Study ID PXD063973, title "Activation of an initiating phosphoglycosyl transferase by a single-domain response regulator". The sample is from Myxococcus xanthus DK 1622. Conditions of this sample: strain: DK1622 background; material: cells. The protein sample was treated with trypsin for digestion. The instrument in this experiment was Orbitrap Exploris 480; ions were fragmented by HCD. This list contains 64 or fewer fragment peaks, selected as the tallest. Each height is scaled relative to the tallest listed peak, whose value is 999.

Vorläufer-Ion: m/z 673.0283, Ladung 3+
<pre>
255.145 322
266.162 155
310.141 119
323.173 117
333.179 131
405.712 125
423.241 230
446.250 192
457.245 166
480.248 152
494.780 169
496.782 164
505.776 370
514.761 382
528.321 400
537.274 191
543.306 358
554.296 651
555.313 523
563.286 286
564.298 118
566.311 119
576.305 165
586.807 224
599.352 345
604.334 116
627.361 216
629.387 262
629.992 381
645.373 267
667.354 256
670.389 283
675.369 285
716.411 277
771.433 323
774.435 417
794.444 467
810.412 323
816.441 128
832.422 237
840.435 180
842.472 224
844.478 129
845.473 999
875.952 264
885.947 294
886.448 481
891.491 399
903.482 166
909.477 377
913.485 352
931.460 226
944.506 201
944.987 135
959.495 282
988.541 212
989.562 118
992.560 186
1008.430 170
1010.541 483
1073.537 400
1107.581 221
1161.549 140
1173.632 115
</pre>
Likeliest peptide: LREVFAQDNVAVVKDGEK
Chance of being right: 0.99
Calculated monoisotopic mass: 2016.0640 Da; Matched intensity: 27%; Protein: Cystathionine beta-synthase (MXAN_2041, Q1DAQ3); Measured neutral mass: 2016.063 Da; Residues whose order the peaks leave open: L1-F5, K14-D15, G16-K18
Identified fragments:
845.473 → y8
774.435 → y7
1073.537 → b9
675.369 → y6
959.495 → b8
716.411 → b6
645.373 → b5
667.354 → p-NH3(3+)
423.241 → y8(2+)
586.807 → b10(2+)
627.361 → b5-H2O
537.274 → b9(2+)
576.305 → y5
480.248 → b8(2+)
333.179 → y3
844.478 → b7
Further peaks fit a co-eluting peptide: GFSTDEAAASAPAATAAPAAAAK/3 at m/z 673.33, with y7 599.352, y8 670.389, y9 771.433, y10 842.472, b11 1008.430